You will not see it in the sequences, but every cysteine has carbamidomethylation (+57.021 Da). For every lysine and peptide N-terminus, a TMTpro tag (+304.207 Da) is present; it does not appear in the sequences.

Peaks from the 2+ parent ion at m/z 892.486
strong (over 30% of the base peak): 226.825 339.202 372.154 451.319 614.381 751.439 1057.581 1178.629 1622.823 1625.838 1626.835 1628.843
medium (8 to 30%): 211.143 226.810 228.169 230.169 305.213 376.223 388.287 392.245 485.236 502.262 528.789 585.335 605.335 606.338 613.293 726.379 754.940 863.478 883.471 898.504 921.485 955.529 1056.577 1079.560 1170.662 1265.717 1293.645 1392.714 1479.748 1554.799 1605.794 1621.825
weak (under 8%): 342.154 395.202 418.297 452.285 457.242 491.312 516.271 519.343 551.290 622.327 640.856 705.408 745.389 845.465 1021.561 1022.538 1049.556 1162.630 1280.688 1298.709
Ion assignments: 395.202 [y3 +GYR], 551.290 [y5 +GV], 622.327 [y6 +A], 921.485 [y8 +WI], 1022.538 [y9 +T], 1079.560 [y10 +G], 1178.629 [y11 +V], 1293.645 [y12 +D], 1392.714 [y13 +V], 392.245 [b1 +S], 491.312 [b2 +V], 606.338 [b3 +D], 705.408 [b4 +V], 863.478 [b6 +GT], 1049.556 [b7 +W], 1162.630 [b8 +I], 845.465 [b6-H2O], 1021.561 [a7], 883.471 [p-H2O++], 305.213 [tag ion]
Top candidate: SVDVGTWIAGVGYR
Probability: 0.99
Molecular formula: C75[13C]7H127N19[15N]2O23
Calculated monoisotopic mass: 1782.9589 Da
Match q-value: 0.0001
Precursor neutral mass: 1782.957 Da
Order not fixed by the main ion series: G10-V11, G12-R14

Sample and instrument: Peptides were produced with trypsin as the protease. Acquisition was done on Orbitrap Fusion Lumos.